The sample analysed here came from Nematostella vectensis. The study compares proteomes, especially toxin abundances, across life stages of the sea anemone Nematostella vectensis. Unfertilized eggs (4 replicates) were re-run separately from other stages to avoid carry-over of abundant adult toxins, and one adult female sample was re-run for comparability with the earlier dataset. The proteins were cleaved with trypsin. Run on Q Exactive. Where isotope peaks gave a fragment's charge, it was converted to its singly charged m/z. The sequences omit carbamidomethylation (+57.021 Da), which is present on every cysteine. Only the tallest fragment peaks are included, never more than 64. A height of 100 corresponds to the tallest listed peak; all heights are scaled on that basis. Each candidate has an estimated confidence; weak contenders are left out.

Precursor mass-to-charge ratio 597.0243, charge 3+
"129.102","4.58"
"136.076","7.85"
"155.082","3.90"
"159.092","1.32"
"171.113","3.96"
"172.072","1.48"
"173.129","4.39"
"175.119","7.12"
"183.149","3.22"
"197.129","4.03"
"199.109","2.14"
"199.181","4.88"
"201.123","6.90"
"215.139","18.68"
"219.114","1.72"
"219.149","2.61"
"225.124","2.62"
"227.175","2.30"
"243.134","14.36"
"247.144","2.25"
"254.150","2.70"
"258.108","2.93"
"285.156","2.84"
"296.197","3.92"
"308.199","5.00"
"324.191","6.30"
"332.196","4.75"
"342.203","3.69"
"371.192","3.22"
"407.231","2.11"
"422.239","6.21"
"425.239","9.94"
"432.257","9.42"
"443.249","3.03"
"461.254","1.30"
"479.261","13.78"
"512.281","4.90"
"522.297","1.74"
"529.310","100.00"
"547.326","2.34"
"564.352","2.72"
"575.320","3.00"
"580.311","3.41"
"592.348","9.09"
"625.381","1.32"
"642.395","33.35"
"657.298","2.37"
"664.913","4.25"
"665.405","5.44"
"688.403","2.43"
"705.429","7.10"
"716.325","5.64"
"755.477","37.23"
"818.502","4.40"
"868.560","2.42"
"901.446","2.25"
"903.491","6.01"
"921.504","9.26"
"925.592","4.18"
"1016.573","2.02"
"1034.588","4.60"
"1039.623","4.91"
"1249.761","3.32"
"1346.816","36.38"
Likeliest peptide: ELVTPPLNGLILPGVTR - firm
PTMs: none
Molecular formula: C82H141N21O23
Precursor mass error: +0.1 ppm
From protein: Branched-chain-amino-acid aminotransferase (v1g246094, A7SLW1)
Neutral mass: 1788.051 Da
Residues whose order the peaks leave open: E1-L2, P6-L7, N8-G9, G14-T16
Explained peaks: 529.310 -> y5, 755.477 -> y7, 1346.816 -> y13, 642.395 -> y6, 215.139 -> a2, 243.134 -> b2, 479.261 -> internal-PPLNG, 425.239 -> b4-H2O, 432.257 -> y4, 921.504 -> b9, 592.348 -> internal-PPLNGL, 175.119 -> y1, 201.123 -> internal-VT, 324.191 -> b3-H2O, 422.239 -> internal-PPLN, 903.491 -> b9-H2O, 308.199 -> internal-PPL, 1039.623 -> y10, 512.281 -> y5-NH3, 199.181 -> internal-LI-CO, 1034.588 -> b10, 173.129 -> internal-VT-CO, 171.113 -> internal-GL, 155.082 -> internal-PG, 342.203 -> b3, 1249.761 -> y12, 443.249 -> b4, 285.156 -> internal-LNG, 254.150 -> internal-PGV, 225.124 -> b2-H2O, 868.560 -> y8, 227.175 -> internal-LI, 199.109 -> internal-TP, 1016.573 -> b10-H2O, 522.297 -> b5-H2O, 172.072 -> internal-NG, 625.381 -> y12++